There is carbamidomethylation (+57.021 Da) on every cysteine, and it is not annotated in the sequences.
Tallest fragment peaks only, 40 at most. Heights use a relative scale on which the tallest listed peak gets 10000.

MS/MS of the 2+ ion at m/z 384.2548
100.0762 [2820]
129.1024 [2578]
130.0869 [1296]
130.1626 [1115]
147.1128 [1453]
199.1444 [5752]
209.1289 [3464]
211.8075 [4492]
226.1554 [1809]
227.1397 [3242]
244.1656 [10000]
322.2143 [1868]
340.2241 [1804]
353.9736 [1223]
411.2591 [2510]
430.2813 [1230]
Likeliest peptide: [Delta:H(2)C(2)]-VTLAIPK 90%
PTMs: an acetaldehyde adduct on the N-terminus; Explained intensity: 77%; Bonds covered: 5 of 6; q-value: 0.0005; Taxon: Cupriavidus necator; Neutral mass: 766.495 Da; Order taken from the database: V1-T2
Annotation:
244.1656  y2
199.1444  a2
209.1289  b2-H2O
227.1397  b2
129.1024  y1-H2O
411.2591  b4
322.2143  b3-H2O
226.1554  y2-H2O
340.2241  b3
147.1128  y1
130.0869  y1-NH3

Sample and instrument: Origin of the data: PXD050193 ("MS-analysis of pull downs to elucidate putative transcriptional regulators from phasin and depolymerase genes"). Species: Cupriavidus necator H16. Experimental condition: strain: Re2058/pCB113 (derived from H16); material: promoter pull-down eluate from crude protein extract; medium: mineral salts medium with canola oil and urea; treatment: promoter DNA pull-down. The digesting enzyme was trypsin. Run on Q Exactive HF. These are deconvoluted peaks, so an ion of higher charge, the precursor included, can appear at its 1+ m/z.